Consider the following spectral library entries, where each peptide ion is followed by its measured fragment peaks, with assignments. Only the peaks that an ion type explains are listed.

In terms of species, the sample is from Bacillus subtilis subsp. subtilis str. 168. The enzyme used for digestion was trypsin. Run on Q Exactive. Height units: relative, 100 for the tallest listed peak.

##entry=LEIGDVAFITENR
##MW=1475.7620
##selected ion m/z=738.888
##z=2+
Ion m/z, int, assignment
1121.565, 53, y10
949.505, 21, y8
850.431, 51, y7
779.399, 33, y6
289.162, 18, y2
243.133, 100, b2
215.139, 69, a2
END
Probability: 0.99

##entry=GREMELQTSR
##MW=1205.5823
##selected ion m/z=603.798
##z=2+
Ion m/z, int, assignment
1132.549, 22, y9-NH3
1032.485, 13, b9
1014.457, 5, b9-H2O
1004.485, 5, a9
993.466, 55, y8
864.423, 30, y7
844.399, 19, b7
733.386, 18, y6
716.344, 20, b6
491.261, 100, y4
474.220, 8, b4
473.243, 7, y4-H2O
464.213, 5, b8-H2O++
363.198, 12, y3
346.172, 11, y3-NH3
343.172, 11, b3
326.147, 35, b3-NH3
315.177, 7, a3
262.151, 10, y2
245.124, 17, y2-NH3
214.129, 20, b2
197.104, 52, b2-NH3
175.119, 52, y1
158.092, 22, y1-NH3
112.087, 14, imm R-NH3
101.072, 5, imm Q
END
Probability: 0.99

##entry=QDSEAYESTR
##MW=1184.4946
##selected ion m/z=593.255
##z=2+
Ion m/z, int, assignment
942.417, 32, y8
855.388, 37, y7
726.340, 82, y6
655.309, 100, y5
584.250, 82, precursor-H2O++
492.240, 33, y4
443.143, 43, b4-NH3
363.200, 39, y3
314.099, 29, b3-NH3
226.083, 42, b2-H2O
175.121, 15, y1
136.077, 17, imm Y
112.088, 16, imm R-NH3
102.056, 27, imm E
END
Probability: 0.99

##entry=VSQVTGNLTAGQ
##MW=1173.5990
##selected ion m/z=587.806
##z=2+
Ion m/z, int, assignment
882.463, 8, b9-H2O
686.345, 6, b7
414.238, 8, b4
376.184, 10, y4
315.167, 30, b3
297.156, 28, b3-H2O
275.135, 24, y3
273.120, 7, TGN internal
230.114, 6, TAG internal
228.135, 8, QV internal
216.098, 14, SQ internal
204.098, 97, y2
201.123, 8, VT internal
200.140, 7, QV-CO internal
187.108, 8, b2
187.072, 61, y2-NH3
186.088, 8, y2-H2O
183.114, 4, VT-H2O internal
173.129, 5, VT-CO internal
173.092, 7, TA internal
169.098, 5, b2-H2O
159.113, 5, a2
159.077, 5, TG internal
147.077, 100, y1
130.050, 62, y1-NH3
129.066, 10, y1-H2O
101.072, 48, imm Q
END
Probability: 0.99

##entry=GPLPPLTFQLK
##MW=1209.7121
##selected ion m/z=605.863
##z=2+
Ion m/z, int, assignment
943.565, 100, y8
846.509, 32, y7
268.166, 5, b3
260.197, 3, y2
250.155, 4, b3-H2O
249.123, 15, TF internal
240.171, 3, a3
221.129, 38, TF-CO internal
155.082, 52, b2
147.113, 9, y1
129.103, 6, y1-H2O
127.087, 26, a2
120.081, 10, imm F
END
Probability: 0.99